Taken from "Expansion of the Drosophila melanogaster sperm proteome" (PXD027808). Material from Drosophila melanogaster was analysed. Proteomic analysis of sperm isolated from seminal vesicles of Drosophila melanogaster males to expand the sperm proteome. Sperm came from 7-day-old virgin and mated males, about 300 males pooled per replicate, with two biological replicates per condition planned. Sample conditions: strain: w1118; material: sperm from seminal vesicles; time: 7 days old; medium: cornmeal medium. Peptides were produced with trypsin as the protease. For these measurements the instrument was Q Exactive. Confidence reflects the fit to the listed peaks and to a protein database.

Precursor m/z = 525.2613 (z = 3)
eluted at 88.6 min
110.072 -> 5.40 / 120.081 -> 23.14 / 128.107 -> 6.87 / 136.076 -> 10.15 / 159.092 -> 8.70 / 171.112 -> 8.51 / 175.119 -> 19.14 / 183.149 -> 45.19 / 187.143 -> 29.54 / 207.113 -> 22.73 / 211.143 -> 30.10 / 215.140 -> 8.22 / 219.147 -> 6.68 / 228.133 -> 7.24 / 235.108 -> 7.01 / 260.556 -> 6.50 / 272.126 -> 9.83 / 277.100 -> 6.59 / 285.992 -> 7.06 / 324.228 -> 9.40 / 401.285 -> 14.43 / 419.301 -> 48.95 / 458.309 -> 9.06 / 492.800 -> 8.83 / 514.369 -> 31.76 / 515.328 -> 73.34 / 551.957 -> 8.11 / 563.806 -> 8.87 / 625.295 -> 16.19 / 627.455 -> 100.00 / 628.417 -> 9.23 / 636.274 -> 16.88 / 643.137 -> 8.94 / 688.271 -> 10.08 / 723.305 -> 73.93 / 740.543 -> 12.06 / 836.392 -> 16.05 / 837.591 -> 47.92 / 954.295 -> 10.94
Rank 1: SFLNYLLSSNMER 99%
Modified residues: none; Formula: C69H108N18O22S; Monoisotopic mass: 1572.7606 Da; Cleavages seen: 6 of 12; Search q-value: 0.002; Source protein: Dynein, axonemal, heavy chain 3, isoform D (Dnah3, Q9VZ77); Location: 472-484; Neutral mass: 1572.762 Da; Order not shown by the fragments: S1-F2, L3-Y5, S9-E12
Marked peaks: 120.08 Imm-F, 136.08 Imm-Y, 175.12 y1, 207.11 a2, 235.11 b2, 625.30 b5, 636.27 y5, 723.31 y6, 836.39 y7